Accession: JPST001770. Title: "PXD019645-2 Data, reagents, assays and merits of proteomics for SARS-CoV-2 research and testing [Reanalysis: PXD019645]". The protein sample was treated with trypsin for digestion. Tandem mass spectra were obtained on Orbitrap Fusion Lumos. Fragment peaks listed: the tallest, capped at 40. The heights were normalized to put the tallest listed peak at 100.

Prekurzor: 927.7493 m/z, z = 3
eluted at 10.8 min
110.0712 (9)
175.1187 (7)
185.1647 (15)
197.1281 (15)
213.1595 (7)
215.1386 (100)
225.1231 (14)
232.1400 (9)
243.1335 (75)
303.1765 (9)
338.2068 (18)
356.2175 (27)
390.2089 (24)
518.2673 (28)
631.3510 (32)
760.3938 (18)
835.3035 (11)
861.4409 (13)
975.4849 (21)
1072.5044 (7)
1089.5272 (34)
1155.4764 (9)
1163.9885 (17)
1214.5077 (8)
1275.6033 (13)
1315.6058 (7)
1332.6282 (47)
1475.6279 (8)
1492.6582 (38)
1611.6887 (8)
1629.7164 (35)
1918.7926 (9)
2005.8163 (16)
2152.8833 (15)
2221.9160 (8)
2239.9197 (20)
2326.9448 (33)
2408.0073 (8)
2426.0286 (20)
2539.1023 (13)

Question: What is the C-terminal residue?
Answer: Arginine [R].

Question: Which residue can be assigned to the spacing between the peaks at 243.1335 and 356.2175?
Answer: They sit 113.0840 apart, and that matches leucine or isoleucine (L/I) (residue mass 113.0841).

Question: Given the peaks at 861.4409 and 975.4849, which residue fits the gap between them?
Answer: The spacing of 114.0440 matches asparagine (N), whose residue mass is 114.0429.

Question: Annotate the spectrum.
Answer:
y1: 175.12
y2: 232.14
y3: 303.18
y4: 390.21
y5: 518.27
y6: 631.35
y7: 760.39
y8: 861.44
y9: 975.48
y10: 1089.53
y11: 1275.60
y12: 1332.63
y13: 1492.66
y14: 1629.72
y16: 1918.79
y17: 2005.82
y18: 2152.88
y19: 2239.92
y20: 2326.94
y20²⁺: 1163.99
y21: 2426.03
y22: 2539.10
b2: 243.13
b3: 356.22
y10-NH3: 1072.50
y12-NH3: 1315.61
y13-NH3: 1475.63
y19-H2O: 2221.92
y20-NH3²⁺: 1155.48
y21-H2O: 2408.01
b2-H2O: 225.12
b3-H2O: 338.21
a2: 215.14
internal-IV-CO: 185.16
internal-IV: 213.16
imm H: 110.07

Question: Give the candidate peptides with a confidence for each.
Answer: EIIVSSFSC(cam)EHC(cam)GWNNTEIQSAGR
Conf.: 0.99

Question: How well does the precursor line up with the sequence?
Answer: That is an error of -0.8 ppm, since the calculated m/z is 927.7500.

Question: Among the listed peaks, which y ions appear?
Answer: y1, y2, y3, y4, y5, y6, y7, y8, y9, y10, y11, y12, y13, y14, y16, y17, y18, y19, y20, y21 and y22.

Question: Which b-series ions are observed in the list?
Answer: b2 and b3.